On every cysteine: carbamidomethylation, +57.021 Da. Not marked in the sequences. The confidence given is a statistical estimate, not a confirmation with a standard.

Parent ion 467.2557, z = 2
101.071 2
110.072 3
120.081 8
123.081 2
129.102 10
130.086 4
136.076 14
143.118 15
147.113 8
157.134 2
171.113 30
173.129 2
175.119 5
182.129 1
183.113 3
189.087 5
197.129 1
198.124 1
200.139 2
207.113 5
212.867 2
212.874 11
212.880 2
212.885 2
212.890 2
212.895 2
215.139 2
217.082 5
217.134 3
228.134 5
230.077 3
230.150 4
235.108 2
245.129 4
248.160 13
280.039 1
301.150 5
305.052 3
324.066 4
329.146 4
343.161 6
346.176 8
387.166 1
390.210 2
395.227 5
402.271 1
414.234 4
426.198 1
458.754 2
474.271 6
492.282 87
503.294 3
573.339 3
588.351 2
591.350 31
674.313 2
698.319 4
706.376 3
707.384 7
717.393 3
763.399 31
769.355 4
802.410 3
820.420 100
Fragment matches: y1 +K 147.113; y2 +T 248.160; y3 +F 395.227; y4 +P 492.282; y5 +V 591.350; y6 +D 706.376; y7 +G 763.399; y8 +G 820.420; b2 +LG 171.113; b3 +G 228.134; b4 +D 343.161; y1-H2O 129.102; y1-NH3 130.086; y2-H2O 230.150; y4-H2O 474.271; y5-H2O 573.339; y8-H2O 802.410; a2 143.118; a3 200.139; int. VP 197.129; int. PF-CO 217.134; int. GGD 230.077; int. PF 245.129; int. GGDV 329.146; int. PFT 346.176; F immonium 120.081
Likeliest peptide: LGGDVPFTK [99%]
Modifications: none | Chemical formula: C43H68N10O13 | Error: +0.1 ppm | Explained intensity: 76% | Observed mass: 932.497 Da | Residues whose order the peaks leave open: none

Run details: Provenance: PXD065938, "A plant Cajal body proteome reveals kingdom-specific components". The sample was prepared from Nicotiana benthamiana. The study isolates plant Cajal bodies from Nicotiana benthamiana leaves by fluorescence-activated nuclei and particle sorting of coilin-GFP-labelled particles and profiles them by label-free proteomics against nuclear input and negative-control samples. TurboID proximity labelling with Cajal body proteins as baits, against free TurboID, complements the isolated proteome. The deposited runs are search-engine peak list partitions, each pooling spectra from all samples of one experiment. The sample: material: leaf; extract: streptavidin-enriched biotinylated proteins; treatment: biotin labelling; method: Q Exactive HF, top7; pooled peak list. The proteins were cleaved with trypsin. Note that fragments of known charge are reported as if singly charged.